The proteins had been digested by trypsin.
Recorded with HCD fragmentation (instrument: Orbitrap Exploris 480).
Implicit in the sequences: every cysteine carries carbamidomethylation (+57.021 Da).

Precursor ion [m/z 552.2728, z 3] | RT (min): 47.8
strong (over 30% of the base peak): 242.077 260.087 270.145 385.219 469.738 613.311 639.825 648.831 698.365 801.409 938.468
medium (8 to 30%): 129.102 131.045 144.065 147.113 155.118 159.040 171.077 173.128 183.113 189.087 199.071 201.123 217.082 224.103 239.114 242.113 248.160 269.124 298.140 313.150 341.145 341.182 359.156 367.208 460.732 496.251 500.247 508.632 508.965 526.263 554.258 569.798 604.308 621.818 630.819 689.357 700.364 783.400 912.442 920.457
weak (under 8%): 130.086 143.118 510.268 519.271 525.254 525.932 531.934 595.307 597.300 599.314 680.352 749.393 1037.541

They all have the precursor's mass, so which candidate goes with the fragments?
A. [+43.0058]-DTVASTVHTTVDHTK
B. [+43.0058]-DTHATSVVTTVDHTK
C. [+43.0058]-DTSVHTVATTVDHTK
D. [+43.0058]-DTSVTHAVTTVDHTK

Result: A, [+43.0058]-DTVASTVHTTVDHTK.

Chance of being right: 90%
Fragment annotation: {"y1": 147.113, "y2": 248.160, "y3": 385.219, "y4": 500.247, "y5": 599.314, "y6": 700.364, "y7": 801.409, "y8": 938.468, "y8²⁺": 469.738, "y9": 1037.541, "y9²⁺": 519.271, "y10²⁺": 569.798, "y11²⁺": 613.311, "y12²⁺": 648.831, "y13²⁺": 698.365, "b1": 159.040, "b2": 260.087, "b3": 359.156, "y1-H2O": 129.102, "y1-NH3": 130.086, "y3-H2O": 367.208, "y4-NH3²⁺": 242.113, "y7-H2O": 783.400, "y8-H2O": 920.457, "y8-H2O²⁺": 460.732, "y9-H2O²⁺": 510.268, "y11-H2O²⁺": 604.308, "y12-H2O²⁺": 639.825, "y13-H2O²⁺": 689.357, "b2-H2O": 242.077, "b3-H2O": 341.145, "a1": 131.045, "int ST-H2O": 171.077, "int TV-CO": 173.128, "int TV-H2O": 183.113, "int ST": 189.087, "int TV": 201.123, "int HT": 239.114}